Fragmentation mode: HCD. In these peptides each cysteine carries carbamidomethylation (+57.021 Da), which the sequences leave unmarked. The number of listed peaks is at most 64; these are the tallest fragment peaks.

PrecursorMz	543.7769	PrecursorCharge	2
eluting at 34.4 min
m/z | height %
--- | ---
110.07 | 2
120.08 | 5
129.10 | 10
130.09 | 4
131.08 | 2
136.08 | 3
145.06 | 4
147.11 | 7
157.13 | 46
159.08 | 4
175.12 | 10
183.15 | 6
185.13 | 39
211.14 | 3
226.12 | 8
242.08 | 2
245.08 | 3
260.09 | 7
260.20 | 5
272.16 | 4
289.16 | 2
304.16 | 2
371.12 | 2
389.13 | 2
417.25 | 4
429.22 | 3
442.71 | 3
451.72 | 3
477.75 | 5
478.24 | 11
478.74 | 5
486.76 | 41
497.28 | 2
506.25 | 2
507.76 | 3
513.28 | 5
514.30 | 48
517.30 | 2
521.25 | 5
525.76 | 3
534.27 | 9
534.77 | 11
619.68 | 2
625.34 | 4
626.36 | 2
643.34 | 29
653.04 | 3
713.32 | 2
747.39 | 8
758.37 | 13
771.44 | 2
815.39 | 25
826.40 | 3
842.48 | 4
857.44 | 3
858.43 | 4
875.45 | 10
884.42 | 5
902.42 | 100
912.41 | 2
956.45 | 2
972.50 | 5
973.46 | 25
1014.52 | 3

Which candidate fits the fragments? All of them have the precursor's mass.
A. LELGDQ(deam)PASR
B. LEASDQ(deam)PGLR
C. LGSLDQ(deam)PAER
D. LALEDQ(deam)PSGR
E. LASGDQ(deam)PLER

E (LASGDQ(deam)PLER).

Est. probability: 0.99
Annotation: 131.08: int AS-CO; 145.06: int SG; 157.13: a_2; 159.08: int AS; 175.12: y_1; 183.15: int PL-CO; 185.13: b_2; 211.14: int PL; 242.08: int SGD-H2O; 245.08: int DQ(deam); 260.09: int SGD; 272.16: b_3; 304.16: y_2; 389.13: int SGDQ(deam); 417.25: y_3; 442.71: y_8-H2O++; 451.72: y_8++; 497.28: y_4-NH3; 514.30: y_4; 534.77: prec-H2O++; 625.34: y_5-H2O; 643.34: y_5; 758.37: y_6; 815.39: y_7; 884.42: y_8-H2O; 902.42: y_8; 973.46: y_9